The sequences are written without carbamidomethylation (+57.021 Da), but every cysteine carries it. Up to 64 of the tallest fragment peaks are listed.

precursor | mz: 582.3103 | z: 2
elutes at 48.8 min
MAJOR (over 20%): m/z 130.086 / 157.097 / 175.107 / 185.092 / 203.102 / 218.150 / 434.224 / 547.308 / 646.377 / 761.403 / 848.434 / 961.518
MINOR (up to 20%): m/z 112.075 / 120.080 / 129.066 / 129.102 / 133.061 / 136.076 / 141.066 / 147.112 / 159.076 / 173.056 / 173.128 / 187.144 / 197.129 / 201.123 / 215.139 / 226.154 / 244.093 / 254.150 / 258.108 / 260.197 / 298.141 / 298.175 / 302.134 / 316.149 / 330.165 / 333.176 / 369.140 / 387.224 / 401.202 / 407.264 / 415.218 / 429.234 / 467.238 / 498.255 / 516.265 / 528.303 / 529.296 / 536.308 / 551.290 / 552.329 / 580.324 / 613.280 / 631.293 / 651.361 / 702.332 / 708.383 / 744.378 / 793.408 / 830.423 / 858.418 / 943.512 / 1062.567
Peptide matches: {"TTLSDVLTDAK": 0.99}
Mods: none; Monoisotopic mass: 1162.6081 Da; Bonds covered: 10 of 10; Source protein: SMP domain-containing protein (LOC100809281, I1L849); Location: 198-208; Precursor neutral mass: 1162.606 Da
Peak labels: 848.434 y8, 961.518 y9, 175.107 a2, 130.086 y1-NH3, 203.102 b2, 185.092 b2-H2O, 547.308 y5, 761.403 y7, 434.224 y4, 218.150 y2, 646.377 y6, 298.175 b3-H2O, 187.144 TL-CO internal, 333.176 y3, 302.134 SDV internal, 415.218 LSDV internal, 129.102 y1-H2O, 147.112 y1, 201.123 y2-NH3, 316.149 y3-NH3, 1062.567 y10, 215.139 TL internal, 943.512 y9-H2O, 830.423 y8-H2O, 330.165 LTD internal, 401.202 LTDA internal, 197.129 TL-H2O internal, 744.378 y7-NH3, 429.234 DVLT internal, 529.296 y5-H2O

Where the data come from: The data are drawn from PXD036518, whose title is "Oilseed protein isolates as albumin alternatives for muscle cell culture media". enzyme=trypsin. The spectra come from Orbitrap Exploris 480, and fragmentation was by HCD.